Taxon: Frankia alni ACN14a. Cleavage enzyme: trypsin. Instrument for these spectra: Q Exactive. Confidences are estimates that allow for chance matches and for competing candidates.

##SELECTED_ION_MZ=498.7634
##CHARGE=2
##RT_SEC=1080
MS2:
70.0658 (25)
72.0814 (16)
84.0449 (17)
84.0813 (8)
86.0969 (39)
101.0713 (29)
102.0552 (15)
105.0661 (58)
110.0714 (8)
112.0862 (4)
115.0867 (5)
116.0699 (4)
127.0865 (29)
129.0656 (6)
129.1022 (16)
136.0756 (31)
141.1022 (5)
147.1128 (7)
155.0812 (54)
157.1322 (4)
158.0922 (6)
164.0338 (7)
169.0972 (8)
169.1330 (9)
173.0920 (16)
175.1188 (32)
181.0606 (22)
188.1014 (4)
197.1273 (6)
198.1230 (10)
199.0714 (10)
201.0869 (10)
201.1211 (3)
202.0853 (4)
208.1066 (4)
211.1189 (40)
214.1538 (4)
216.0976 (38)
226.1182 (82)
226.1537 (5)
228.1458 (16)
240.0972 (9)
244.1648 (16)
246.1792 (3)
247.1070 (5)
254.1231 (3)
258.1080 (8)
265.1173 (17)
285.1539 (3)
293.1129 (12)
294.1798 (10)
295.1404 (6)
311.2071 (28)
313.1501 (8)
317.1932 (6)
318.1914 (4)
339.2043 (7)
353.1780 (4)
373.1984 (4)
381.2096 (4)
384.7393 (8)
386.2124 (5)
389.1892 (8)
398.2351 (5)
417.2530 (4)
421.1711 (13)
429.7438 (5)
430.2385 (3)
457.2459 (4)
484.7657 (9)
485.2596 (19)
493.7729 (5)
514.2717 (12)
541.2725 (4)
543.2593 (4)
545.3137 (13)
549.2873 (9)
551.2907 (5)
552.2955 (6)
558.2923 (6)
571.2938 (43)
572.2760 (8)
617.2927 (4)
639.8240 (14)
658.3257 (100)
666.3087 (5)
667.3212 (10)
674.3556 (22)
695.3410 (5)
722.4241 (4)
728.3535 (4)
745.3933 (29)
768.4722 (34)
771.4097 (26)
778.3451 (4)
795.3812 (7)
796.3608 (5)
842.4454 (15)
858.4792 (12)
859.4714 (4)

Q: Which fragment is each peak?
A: {"y1 +P": 116.0699, "y4 +GGR": 386.2124, "y5 +A": 457.2459, "y6 +G": 514.2717, "y7 +G": 571.2938, "y8 +S": 658.3257, "y9 +L": 771.4097, "y10 +A": 842.4454, "b2 +GP": 155.0812, "b3 +A": 226.1182, "b4 +L": 339.2043, "b3-H2O": 208.1066, "a2": 127.0865, "a3": 198.1230, "a4": 311.2071, "Imm-P": 70.0658, "Imm-L/I": 86.0969, "Imm-R-NH3": 112.0862}

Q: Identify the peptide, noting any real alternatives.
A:
1. GPALSGGAGGRP: 99%
Probable co-eluting peptide: SQYEQLAEQNRK [z=3] - y1 147.1128, b2 216.0976, y3 417.2530, y4 545.3137, y5 674.3556, y6 745.3933, y7 858.4792